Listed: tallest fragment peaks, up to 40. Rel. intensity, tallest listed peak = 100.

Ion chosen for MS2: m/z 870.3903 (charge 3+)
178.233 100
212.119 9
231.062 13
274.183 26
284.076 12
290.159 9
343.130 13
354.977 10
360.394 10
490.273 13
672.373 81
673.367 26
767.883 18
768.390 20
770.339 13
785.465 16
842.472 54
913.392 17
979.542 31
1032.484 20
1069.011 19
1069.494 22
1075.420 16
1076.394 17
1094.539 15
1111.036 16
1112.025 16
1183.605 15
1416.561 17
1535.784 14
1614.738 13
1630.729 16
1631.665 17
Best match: DDGTSAGGHYNPEDVDHGLPTAEVR
ID confidence: good, 90%
Mods: none
Monoisotopic mass: 2608.1426 Da
Precursor error: +2.5 ppm
Explained intensity: 47%
Backbone bonds with an ion: 10 of 24
Source protein: Cu-Zn superoxide dismutase (K7WG90)
Protein positions: 43-67
Fragment ions: y2 (274.183); y6 (672.373); y7 (785.465); y8 (842.472); y9 (979.542); y9^2 (490.273); y10 (1094.539); y14^2 (767.883); y21^2 (1111.036); b2 (231.062); b11 (1075.420); b14 (1416.561); y14^2+i (768.390)

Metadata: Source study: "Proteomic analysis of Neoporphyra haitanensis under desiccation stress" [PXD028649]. The sample was sourced from Pyropia haitanensis. Sample conditions: material: thalli; treatment: hydrated (control). The proteins underwent trypsin digestion. Measured on Orbitrap Fusion Lumos (HCD).